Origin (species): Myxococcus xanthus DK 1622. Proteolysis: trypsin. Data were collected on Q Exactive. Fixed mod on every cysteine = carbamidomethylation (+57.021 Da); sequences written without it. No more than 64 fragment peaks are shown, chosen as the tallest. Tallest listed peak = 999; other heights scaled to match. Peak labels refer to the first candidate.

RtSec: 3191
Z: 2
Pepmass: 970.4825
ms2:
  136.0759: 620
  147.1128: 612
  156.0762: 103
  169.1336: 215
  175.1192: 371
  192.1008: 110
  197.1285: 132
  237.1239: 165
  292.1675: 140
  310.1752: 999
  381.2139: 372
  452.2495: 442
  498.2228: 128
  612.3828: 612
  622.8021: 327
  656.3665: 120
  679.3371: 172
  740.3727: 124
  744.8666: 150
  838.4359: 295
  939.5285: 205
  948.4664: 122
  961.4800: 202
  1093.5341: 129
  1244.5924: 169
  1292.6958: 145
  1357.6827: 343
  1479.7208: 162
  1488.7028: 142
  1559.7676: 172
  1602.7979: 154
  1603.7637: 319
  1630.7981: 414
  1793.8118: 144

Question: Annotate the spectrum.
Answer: 147.1128 -> y1 +K; 310.1752 -> y2 +Y; 381.2139 -> y3 +A; 452.2495 -> y4 +A; 1479.7208 -> y13; 740.3727 -> y13(2+); 838.4359 -> y15(2+) +PV; 1244.5924 -> b11; 622.8021 -> b11(2+); 1357.6827 -> b12 +L; 679.3371 -> b12(2+); 1488.7028 -> b13 +M; 744.8666 -> b13(2+); 1559.7676 -> b14 +A; 1630.7981 -> b15 +A; 292.1675 -> y2-H2O; 237.1239 -> a2; 1602.7979 -> a15; 961.4800 -> precursor-H2O(2+); 169.1336 -> internal PV-CO; 197.1285 -> internal PV; 136.0759 -> Y immonium

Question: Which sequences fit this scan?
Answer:
  YTPVPRNESEALMAAYK (almost certain)

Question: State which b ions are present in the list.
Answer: b11, b12, b13, b14 and b15.

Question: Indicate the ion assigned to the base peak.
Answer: That's y2 at m/z 310.1752, in other words the last 2 residues (YK), charge 1+.

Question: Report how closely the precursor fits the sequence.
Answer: Referenced to the computed m/z of 970.4828, the error is -0.3 ppm.